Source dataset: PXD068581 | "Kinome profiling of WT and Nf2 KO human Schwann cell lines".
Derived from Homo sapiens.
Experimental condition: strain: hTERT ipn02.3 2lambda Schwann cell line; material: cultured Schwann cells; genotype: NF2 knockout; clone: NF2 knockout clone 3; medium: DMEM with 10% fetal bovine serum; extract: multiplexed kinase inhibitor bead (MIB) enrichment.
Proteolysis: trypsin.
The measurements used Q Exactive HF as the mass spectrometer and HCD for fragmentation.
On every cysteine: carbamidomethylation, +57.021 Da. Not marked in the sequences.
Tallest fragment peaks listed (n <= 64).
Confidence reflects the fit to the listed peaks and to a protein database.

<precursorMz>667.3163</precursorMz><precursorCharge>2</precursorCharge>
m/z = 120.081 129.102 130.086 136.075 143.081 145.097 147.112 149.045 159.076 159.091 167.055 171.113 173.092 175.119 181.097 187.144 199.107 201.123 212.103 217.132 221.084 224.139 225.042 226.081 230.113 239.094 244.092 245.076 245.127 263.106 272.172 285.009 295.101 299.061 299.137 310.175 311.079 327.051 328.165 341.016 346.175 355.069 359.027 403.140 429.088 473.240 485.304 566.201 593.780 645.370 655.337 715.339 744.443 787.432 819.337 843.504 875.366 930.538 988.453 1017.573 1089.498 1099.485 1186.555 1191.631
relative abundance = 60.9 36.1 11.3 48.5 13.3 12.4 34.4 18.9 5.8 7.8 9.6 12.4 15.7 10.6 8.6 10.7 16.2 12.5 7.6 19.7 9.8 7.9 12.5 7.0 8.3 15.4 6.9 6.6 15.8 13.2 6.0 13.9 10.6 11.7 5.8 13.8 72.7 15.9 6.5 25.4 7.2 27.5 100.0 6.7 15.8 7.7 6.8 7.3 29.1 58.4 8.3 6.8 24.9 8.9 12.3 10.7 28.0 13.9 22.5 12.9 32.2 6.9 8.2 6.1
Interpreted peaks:
- y1, 147.112
- y2, 310.175
- y3, 473.240
- y5, 715.339
- y6, 875.366
- y7, 988.453
- y8, 1089.498
- y9, 1186.555
- y9^2, 593.780
- b2, 245.127
- b3, 346.175
- y1-18, 129.102
- y1-17, 130.086
- b3-18, 328.165
- a2, 217.132
- int CNQ, 403.140
- int CNQY, 566.201
- imm F, 120.081
- imm Y, 136.075
Candidate sequences:
1) FPTLCNQYYK | 99%
Intensity explained: 36%
Protein match: Exportin-4 (XPO4, Q9C0E2)
Position in protein: 973-982
Organism: Homo sapiens